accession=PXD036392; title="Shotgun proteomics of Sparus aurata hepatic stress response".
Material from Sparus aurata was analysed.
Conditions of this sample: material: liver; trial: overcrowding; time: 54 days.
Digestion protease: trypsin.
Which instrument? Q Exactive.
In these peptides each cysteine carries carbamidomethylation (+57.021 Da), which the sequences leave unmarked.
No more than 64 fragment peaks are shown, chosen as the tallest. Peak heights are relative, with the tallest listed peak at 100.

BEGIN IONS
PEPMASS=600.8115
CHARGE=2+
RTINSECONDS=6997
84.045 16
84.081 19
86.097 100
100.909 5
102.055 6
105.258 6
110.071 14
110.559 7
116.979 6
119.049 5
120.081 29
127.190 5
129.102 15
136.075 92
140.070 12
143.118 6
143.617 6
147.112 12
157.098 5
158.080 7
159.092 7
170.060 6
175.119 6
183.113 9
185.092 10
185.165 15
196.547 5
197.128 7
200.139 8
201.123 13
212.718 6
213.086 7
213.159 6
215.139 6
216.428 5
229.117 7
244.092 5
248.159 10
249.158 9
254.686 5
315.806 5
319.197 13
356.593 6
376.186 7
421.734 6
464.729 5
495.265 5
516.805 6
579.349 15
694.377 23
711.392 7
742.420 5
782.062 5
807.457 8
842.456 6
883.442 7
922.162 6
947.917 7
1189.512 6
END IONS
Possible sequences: {"ETYLDLFATK": "99%"}
Modifications: none; Elemental formula: C56H85N11O18; Calculated monoisotopic mass: 1199.6074 Da; Precursor error: +0.9 ppm; Bonds covered: 6 of 9; Source protein: KH domain-containing, RNA-binding, signal transduction-associated protein 1 (KHDRBS1, A0A671XDZ3); Organism: Sparus aurata; Precursor neutral mass: 1199.608 Da; Order not shown by the fragments: E1-Y3, L6-F7
Labelled peaks:
| m/z | ion |
|---|---|
| 84.045 | immonium E-H2O |
| 84.081 | immonium K-NH3 |
| 86.097 | immonium L/I |
| 102.055 | a_1 |
| 120.081 | immonium F |
| 129.102 | y_1-H2O |
| 136.075 | immonium Y |
| 147.112 | y_1 |
| 201.123 | internal LD-CO |
| 213.086 | b_2-H2O |
| 229.117 | internal LD |
| 248.159 | y_2 |
| 319.197 | y_3 |
| 376.186 | internal DLF |
| 579.349 | y_5 |
| 694.377 | y_6 |
| 807.457 | y_7 |